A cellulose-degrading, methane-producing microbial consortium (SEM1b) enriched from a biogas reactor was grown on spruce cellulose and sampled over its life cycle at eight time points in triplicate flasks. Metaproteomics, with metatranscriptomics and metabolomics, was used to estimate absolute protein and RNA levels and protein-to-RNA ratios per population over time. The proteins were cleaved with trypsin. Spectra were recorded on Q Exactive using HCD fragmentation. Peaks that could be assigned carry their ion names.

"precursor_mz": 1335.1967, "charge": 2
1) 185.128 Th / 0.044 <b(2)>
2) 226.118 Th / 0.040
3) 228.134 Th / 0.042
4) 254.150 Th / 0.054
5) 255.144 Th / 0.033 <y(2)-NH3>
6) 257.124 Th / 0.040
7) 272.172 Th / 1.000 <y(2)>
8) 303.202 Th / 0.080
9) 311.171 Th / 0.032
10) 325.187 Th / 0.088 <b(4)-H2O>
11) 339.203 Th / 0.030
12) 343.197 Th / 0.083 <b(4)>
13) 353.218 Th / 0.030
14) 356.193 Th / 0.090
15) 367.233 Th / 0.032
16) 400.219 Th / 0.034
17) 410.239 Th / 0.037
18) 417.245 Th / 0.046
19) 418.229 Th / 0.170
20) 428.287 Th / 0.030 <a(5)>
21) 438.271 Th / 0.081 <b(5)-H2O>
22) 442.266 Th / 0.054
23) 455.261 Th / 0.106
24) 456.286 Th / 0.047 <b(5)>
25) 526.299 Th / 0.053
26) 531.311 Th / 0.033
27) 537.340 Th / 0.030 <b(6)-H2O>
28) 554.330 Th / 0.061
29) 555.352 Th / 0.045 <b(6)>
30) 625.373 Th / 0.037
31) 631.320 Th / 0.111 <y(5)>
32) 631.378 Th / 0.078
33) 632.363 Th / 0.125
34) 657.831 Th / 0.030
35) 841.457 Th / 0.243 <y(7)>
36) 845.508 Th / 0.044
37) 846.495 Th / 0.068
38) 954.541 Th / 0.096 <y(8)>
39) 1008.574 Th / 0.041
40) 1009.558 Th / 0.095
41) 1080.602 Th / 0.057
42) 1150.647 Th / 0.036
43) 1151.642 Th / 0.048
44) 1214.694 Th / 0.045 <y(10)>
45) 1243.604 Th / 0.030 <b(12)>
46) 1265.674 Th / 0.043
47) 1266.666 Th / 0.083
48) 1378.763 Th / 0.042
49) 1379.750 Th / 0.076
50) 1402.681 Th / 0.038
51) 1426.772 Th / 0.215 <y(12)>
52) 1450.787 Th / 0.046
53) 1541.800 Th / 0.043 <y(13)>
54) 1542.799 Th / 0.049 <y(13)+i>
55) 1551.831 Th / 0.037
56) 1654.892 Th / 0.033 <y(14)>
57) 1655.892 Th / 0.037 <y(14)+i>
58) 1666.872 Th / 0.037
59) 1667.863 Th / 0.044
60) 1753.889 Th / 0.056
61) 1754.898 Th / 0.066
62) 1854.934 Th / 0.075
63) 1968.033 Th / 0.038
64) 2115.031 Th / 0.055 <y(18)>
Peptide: AIASLVSDEELN[+0.9840]PDFILPLPFDPR
Assignment confidence: 99%
Modifications: deamidation on N12
Chemical formula: C123H189N27O39
Calculated monoisotopic mass: 2668.3636 Da
Error: +5.7 ppm
Protein's organism: Acetivibrio thermocellus
Observed mass: 2668.379 Da
Order not shown by the fragments: A1-I2, A3-S4, S7-E10, P13-D14, F15-I16, P18-L19, P20-D22, P23-R24